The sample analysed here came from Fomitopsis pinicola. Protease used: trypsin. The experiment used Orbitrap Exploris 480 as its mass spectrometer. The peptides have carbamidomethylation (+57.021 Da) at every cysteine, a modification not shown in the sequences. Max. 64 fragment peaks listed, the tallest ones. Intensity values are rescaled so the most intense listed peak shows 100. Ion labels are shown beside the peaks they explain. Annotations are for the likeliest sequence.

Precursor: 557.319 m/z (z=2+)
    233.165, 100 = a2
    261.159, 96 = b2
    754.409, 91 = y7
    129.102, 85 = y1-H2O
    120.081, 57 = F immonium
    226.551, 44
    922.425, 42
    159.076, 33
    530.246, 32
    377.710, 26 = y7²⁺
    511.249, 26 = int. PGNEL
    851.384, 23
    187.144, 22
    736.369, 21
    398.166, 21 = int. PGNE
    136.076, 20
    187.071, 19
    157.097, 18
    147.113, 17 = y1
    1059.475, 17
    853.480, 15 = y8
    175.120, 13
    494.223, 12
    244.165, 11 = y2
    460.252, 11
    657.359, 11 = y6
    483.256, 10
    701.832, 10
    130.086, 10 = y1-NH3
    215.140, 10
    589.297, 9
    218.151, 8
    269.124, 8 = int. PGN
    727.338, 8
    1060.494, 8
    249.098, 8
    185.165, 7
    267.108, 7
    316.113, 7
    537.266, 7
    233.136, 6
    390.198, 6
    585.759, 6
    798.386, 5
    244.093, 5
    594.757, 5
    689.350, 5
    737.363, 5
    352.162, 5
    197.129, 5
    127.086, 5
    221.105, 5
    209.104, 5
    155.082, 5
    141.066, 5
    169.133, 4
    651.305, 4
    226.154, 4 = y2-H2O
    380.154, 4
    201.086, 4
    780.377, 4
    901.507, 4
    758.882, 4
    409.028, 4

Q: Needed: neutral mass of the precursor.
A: Taking the proton mass 1.00728 off the m/z and then multiplying by 2 gives 1112.623 Da.

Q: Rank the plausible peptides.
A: LFVPGNELPK (0.99)
Likely interfering peptide: GVLTIEHADFEGVER, charge 3, m/z 557.95; its peaks: 157.097 b2, 175.120 y1, 460.252 y4, 589.297 y5, 851.384 y7, 922.425 y8